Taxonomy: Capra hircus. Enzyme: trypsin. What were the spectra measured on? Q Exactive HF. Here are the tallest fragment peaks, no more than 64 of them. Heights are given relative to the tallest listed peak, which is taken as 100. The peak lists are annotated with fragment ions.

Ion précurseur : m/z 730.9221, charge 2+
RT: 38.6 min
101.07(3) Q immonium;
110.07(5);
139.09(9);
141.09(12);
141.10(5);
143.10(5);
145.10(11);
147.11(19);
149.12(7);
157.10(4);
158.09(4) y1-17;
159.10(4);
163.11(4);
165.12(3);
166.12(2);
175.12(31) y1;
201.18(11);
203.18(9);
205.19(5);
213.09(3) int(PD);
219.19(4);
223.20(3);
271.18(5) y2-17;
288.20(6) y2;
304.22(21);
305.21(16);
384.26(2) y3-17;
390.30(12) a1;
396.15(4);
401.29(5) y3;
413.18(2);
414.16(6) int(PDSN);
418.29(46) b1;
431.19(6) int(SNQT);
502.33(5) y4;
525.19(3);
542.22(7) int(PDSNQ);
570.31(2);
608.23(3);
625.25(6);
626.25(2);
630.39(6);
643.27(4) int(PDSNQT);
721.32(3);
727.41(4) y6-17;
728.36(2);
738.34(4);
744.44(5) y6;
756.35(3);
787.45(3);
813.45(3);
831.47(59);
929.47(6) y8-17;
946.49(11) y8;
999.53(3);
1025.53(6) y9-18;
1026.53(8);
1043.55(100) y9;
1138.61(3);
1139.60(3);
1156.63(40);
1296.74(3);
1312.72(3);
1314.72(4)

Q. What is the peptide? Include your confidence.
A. {"[iTRAQ8plex]-LPDSNQTLLR": "very strong, 99%"}